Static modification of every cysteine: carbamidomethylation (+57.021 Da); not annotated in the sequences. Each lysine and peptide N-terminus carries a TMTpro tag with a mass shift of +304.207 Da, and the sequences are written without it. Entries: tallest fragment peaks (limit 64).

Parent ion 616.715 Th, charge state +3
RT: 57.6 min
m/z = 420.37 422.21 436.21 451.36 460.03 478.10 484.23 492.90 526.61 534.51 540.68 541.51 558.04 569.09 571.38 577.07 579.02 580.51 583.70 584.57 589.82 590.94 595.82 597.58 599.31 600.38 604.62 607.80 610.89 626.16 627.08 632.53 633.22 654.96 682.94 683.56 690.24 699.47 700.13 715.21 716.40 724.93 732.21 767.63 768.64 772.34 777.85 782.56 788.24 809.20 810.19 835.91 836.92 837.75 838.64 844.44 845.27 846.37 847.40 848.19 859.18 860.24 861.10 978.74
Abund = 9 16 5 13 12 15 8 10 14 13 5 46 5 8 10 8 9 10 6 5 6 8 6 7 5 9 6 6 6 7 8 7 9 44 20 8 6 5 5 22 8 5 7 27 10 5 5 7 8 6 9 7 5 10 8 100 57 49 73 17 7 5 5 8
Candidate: DKNDAVLPLVR (95%)
PTMs: only the fixed ones
Calculated monoisotopic mass: 1847.1126 Da
Explained intensity: 18%
Backbone bonds with an ion: 5 of 10
Protein match: Ras GTPase-activating protein 2 (RASA2, Q15283)
Position in protein: 356-366
Organism: Homo sapiens
Order taken from the database: K2-D4, A5-L7, P8-L9
Labelled peaks: 484.23 -> y4; 767.63 -> y7; 715.21 -> y10^2; 420.37 -> b1; 541.51 -> b4^2; 682.94 -> b7^2; 788.24 -> b9^2; 837.75 -> b10^2; 768.64 -> y7 M+1

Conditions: The specimen is from Homo sapiens. The sample: strain: Ramos; material: cells. Proteolytic enzyme: trypsin. The data were collected using CID fragmentation. MS2 resolution: low (0.5 m/z tolerance).